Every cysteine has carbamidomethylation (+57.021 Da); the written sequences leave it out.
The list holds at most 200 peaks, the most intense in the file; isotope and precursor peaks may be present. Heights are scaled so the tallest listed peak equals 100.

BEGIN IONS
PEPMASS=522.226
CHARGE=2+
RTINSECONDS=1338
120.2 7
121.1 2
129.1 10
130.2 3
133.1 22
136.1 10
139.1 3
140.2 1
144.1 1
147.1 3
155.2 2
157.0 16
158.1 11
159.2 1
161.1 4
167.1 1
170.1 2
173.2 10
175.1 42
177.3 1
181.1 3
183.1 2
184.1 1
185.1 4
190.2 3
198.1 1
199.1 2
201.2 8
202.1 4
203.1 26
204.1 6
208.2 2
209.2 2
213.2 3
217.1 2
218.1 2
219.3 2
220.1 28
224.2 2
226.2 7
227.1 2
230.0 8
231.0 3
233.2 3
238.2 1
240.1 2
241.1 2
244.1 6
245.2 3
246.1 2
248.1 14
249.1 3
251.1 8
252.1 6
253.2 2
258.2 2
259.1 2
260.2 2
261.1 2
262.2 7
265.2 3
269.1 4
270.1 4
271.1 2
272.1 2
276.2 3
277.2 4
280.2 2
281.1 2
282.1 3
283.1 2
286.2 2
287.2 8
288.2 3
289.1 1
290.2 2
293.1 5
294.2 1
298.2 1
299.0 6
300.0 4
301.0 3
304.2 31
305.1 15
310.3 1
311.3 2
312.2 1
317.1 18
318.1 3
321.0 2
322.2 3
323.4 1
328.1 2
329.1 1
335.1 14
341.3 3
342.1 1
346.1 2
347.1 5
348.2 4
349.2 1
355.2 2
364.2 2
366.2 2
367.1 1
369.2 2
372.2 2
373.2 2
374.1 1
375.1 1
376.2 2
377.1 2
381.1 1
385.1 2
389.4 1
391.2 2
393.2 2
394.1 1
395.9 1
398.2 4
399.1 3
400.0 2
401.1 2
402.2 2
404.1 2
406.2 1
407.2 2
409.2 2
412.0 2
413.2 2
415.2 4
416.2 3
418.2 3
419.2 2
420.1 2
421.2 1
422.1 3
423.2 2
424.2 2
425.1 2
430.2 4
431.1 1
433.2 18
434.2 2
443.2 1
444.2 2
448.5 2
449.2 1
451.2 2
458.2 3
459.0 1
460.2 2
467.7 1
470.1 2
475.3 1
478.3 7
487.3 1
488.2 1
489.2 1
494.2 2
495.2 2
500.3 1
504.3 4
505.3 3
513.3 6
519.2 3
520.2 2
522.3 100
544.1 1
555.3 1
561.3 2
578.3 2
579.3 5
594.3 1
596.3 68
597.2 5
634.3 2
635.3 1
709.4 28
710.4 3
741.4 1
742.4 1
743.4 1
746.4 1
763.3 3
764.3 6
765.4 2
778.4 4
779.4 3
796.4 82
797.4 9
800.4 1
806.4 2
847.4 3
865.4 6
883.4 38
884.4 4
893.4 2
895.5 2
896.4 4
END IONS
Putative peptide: CSSLYEER
Conf.: 0.99
Other candidates: none in contention
Modifications: only the fixed ones
Elemental formula: C42H66N12O17S
Calculated monoisotopic mass: 1042.4390 Da
Matched intensity: 44%
Cleavages seen: 7 of 7
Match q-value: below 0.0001
Protein's organism: Homo sapiens
Observed mass: 1042.437 Da
Peak annotations:
175.1: y1
304.2: y2
433.2: y3
596.3: y4
709.4: y5
796.4: y6
883.4: y7
248.1: b2
335.1: b3
286.2: y2-18
287.2: y2-17
778.4: y6-18
865.4: y7-18
230.0: b2-18
317.1: b3-18
430.2: b4-18
133.1: a1
220.1: a2
136.1: immonium Y
431.1: b4-18 13C
434.2: y3 13C
597.2: y4 13C
710.4: y5 13C
797.4: y6 13C
884.4: y7 13C

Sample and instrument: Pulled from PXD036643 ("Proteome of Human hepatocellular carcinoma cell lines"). The sample analysed here came from Homo sapiens. Sample conditions: run type: fraction series; strain: HCCLM3; material: cultured cells; health: hepatocellular carcinoma; medium: DMEM with 10% fetal bovine serum; extract: whole-cell lysate tryptic peptides, high-pH reversed-phase fractionated; fraction: 1. The proteins underwent trypsin digestion. Run on Q Exactive HF, fragmented with HCD. Fragments were measured at unit resolution, so match them within 0.5 m/z.